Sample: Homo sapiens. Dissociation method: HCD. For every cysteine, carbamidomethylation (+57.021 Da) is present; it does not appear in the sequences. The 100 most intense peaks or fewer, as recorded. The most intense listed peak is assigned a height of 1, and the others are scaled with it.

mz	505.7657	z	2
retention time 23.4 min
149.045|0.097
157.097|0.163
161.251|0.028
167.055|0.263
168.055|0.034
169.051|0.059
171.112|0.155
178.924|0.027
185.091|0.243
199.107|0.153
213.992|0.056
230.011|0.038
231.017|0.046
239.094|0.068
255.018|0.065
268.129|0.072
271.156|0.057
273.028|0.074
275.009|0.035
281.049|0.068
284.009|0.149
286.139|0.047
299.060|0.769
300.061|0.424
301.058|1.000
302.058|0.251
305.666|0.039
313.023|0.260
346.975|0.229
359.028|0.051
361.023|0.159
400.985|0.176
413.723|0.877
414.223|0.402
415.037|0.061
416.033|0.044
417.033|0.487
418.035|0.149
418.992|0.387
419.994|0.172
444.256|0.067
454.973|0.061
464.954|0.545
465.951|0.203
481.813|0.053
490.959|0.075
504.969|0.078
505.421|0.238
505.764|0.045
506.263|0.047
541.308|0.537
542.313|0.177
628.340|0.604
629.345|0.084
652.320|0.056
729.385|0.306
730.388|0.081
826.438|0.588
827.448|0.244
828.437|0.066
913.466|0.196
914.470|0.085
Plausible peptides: {"PSPTSPPTAR": 0.99}
Explained intensity: 40%
Protein match: Uridine-cytidine kinase-like 1 (UCKL1, Q9NWZ5)
Organism: Homo sapiens
Observed mass: 1009.517 Da
Stretches of unproven order: P7-R10
Peak assignments: 157.097 -> a2, 185.091 -> b2, 268.129 -> internal SPT-H2O, 271.156 -> y5++, 286.139 -> internal SPT, 305.666 -> y6-H2O++, 413.723 -> y8++, 414.223 -> y8++ isotope, 444.256 -> y4, 505.764 -> parent++, 506.263 -> parent++ isotope, 541.308 -> y5, 542.313 -> y5 isotope, 628.340 -> y6, 629.345 -> y6 isotope, 729.385 -> y7, 730.388 -> y7 isotope, 826.438 -> y8, 827.448 -> y8 isotope, 913.466 -> y9, 914.470 -> y9 isotope